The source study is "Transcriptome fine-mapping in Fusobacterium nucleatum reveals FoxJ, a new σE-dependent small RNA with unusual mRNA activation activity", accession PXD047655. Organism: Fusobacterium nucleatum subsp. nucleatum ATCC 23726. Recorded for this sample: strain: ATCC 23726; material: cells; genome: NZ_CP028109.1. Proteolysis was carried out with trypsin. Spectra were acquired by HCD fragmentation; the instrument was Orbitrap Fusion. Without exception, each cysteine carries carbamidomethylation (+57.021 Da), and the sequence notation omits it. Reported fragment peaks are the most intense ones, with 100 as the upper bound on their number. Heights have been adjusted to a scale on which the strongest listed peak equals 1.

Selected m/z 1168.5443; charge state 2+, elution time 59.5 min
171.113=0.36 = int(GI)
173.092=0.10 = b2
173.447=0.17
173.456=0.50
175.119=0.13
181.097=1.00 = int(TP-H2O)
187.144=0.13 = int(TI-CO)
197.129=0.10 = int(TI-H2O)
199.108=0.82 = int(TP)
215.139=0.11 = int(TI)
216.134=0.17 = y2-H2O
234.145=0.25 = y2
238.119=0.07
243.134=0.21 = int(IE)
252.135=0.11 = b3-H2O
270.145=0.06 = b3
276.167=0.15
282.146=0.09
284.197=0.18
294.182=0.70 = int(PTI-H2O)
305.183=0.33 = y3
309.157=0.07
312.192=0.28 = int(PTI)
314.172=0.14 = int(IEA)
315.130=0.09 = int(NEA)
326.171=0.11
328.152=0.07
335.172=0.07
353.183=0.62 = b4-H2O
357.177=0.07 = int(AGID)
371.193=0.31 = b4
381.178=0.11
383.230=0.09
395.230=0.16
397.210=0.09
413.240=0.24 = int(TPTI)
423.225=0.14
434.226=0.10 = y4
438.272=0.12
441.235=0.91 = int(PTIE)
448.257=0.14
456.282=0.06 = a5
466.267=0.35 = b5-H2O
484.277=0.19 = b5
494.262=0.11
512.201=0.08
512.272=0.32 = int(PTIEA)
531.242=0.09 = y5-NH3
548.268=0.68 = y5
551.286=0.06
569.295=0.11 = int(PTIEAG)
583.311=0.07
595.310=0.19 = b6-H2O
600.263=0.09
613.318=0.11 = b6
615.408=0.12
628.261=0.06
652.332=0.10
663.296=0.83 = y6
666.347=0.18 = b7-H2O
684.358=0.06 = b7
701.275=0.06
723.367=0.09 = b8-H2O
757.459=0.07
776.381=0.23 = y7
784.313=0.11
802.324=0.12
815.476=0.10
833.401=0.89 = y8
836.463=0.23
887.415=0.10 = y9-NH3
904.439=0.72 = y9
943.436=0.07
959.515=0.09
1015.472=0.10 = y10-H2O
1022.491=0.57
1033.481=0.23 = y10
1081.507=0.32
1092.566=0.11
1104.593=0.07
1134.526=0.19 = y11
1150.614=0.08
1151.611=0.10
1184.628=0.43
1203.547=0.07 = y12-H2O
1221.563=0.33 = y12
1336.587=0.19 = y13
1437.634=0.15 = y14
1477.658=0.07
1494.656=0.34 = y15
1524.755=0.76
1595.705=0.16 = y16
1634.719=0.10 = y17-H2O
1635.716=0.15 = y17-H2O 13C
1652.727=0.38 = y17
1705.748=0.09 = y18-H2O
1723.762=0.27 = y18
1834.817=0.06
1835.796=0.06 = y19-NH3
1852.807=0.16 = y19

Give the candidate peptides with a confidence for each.
ATPTIEAGTGTDSTEAGIDNEASK 0.99

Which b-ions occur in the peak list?
b2, b3, b4, b5, b6 and b7.